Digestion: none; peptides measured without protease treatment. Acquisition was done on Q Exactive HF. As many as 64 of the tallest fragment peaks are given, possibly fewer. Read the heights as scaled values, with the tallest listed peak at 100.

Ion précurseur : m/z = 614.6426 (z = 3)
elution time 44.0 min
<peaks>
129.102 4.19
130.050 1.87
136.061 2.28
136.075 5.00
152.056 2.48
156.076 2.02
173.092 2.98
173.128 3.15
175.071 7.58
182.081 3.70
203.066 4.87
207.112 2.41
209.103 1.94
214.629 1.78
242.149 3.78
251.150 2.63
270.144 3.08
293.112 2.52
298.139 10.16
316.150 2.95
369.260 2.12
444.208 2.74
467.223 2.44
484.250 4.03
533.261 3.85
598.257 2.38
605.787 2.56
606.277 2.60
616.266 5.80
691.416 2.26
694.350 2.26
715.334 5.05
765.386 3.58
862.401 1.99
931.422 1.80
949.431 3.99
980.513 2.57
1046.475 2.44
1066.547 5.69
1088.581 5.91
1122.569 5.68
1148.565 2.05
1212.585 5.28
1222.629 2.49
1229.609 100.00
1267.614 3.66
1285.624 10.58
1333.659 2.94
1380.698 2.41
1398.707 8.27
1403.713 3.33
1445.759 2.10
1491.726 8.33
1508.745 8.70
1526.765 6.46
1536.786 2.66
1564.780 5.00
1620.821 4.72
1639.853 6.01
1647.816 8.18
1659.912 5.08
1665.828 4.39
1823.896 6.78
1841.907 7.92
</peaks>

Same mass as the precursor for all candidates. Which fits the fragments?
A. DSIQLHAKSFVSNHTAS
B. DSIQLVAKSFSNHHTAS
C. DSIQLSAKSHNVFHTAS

DSIQLHAKSFVSNHTAS, option A. Matched b and y ions per candidate: 17 for A, 9 for B and 9 for C.

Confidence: confident
Peak labels: {"a2": 175.071, "b2": 203.066, "b3-H2O": 298.139, "b3": 316.150, "b4": 444.208, "y6-H2O": 598.257, "y6": 616.266, "b6": 694.350, "y7": 715.334, "b7": 765.386, "y8": 862.401, "y9-H2O": 931.422, "y9": 949.431, "b9": 980.513, "y11": 1148.565, "y12-H2O": 1267.614, "y12": 1285.624, "y13-H2O": 1380.698, "y13": 1398.707, "y14-H2O": 1508.745, "y14": 1526.765, "a14": 1536.786, "b14": 1564.780, "y15": 1639.853, "b15-H2O": 1647.816, "b15": 1665.828, "precursor": 1841.907}